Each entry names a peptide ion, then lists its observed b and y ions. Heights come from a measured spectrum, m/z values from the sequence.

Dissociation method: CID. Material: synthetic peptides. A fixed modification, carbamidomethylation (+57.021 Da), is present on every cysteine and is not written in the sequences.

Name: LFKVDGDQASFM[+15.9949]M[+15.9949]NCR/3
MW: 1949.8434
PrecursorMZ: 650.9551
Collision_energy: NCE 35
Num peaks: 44
195.13 1 b3++
225.10 1 y3++
261.16 6 b2+
298.62 5 y4++
302.18 1 b5++
335.15 12 y2+
372.14 22 y5++
388.20 7 b7++
389.25 7 b3+
445.67 45 y6++
449.19 28 y3+
452.23 18 b8++
487.75 29 b9++
488.32 29 b4+
489.19 81 y7++
524.70 35 y8++
531.27 23 b10++
588.73 17 y9++
596.23 74 y4+
603.35 24 b5+
604.80 18 b11++
646.25 1 y10++
660.37 5 b6+
674.76 15 y11++
678.32 10 b12++
732.27 12 y12++
743.26 100 y5+
751.84 14 b13++
775.40 23 b7+
781.81 11 y13++
808.86 20 b14++
845.85 45 y14++
888.87 15 b15++
890.33 60 y6+
903.46 28 b8+
919.39 7 y15++
974.49 43 b9+
977.36 56 y7+
1048.40 9 y8+
1061.53 21 b10+
1176.46 1 y9+
1208.59 7 b11+
1291.49 1 y10+
1355.63 1 b12+

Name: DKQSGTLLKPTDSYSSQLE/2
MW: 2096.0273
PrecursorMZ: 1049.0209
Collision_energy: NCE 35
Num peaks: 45
372.19 3 b3+
389.20 2 y3+
459.22 4 b4+
476.24 2 y4+
486.28 1 b9++
516.24 1 b5+
563.27 4 y5+
585.33 1 b11++
617.29 5 b6+
684.34 1 y12++
686.36 1 b13++
726.33 2 y6+
730.37 13 b7+
740.88 1 y13++
767.89 1 b14++
791.40 1 y14++
811.41 3 b15++
813.36 13 y7+
819.91 3 y15++
843.46 59 b8+
854.92 6 b16++
863.43 7 y16++
918.95 43 b17++
927.46 5 y17++
928.39 3 y8+
971.55 98 b9+
975.49 61 b18++
991.51 34 y18++
1029.44 1 y9+
1068.60 2 b10+
1126.49 100 y10+
1169.65 7 b11+
1254.58 48 y11+
1284.68 48 b12+
1367.67 17 y12+
1371.71 6 b13+
1480.75 9 y13+
1534.77 17 b14+
1581.80 3 y14+
1621.81 10 b15+
1638.82 5 y15+
1708.84 9 b16+
1725.85 7 y16+
1836.90 2 b17+
1853.91 1 y17+

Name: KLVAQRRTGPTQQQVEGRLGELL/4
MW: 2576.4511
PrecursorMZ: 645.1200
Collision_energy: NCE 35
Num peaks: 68
242.19 1 b2+
245.19 4 y2+
284.86 1 b7+++
318.54 1 b8+++
337.55 1 b9+++
341.25 1 b3+
369.90 1 b10+++
374.23 1 y3+
379.23 1 y7++
403.58 1 b11+++
412.29 1 b4+
426.78 1 b7++
431.25 2 y4+
443.75 2 y8++
446.27 2 b12+++
477.30 1 b8++
488.95 11 b13+++
493.29 4 y9++
505.81 1 b9++
531.64 100 b14+++
540.35 1 b5+
544.33 3 y5+
554.34 1 b10++
557.32 3 y10++
604.86 3 b11++
621.35 3 y11++
626.68 3 b17+++
628.01 3 y17+++
668.89 14 b12++
678.72 10 b18+++
680.04 2 y18+++
685.38 1 y12++
696.45 1 b6+
700.44 2 y6+
716.41 12 b19+++
722.73 1 y19+++
732.92 17 b13++
735.42 18 b20+++
735.90 18 y13++
746.41 1 y20+++
757.46 18 y7+
778.43 48 b21+++
784.43 1 y14++
796.95 33 b14++
812.94 1 y15++
846.49 18 b15++
852.55 1 b7+
863.46 1 y16++
886.50 44 y8+
939.52 1 b17++
941.51 1 y17++
953.60 1 b8+
985.57 19 y9+
1010.62 1 b9+
1017.57 1 b18++
1019.56 1 y18++
1074.11 1 b19++
1102.62 1 b20++
1113.63 2 y10+
1167.14 1 b21++
1168.64 1 y21++
1208.72 1 b11+
1223.69 1 b22++
1225.19 1 y22++
1241.68 1 y11+
1369.74 1 y12+
1567.84 1 y14+
1592.90 1 b14+

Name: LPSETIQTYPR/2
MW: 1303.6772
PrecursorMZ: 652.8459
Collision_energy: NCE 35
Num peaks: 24
211.14 3 b2+
272.17 12 y2+
298.18 2 b3+
332.67 1 y5++
389.22 1 y6++
427.22 4 b4+
435.24 15 y3+
439.74 1 y7++
504.26 1 y8++
528.27 6 b5+
536.28 19 y4+
547.78 2 y9++
596.30 100 y10++
641.35 5 b6+
664.34 29 y5+
769.41 4 b7+
777.43 16 y6+
870.46 4 b8+
878.47 24 y7+
1007.52 9 y8+
1033.52 4 b9+
1094.55 30 y9+
1130.57 1 b10+
1191.60 3 y10+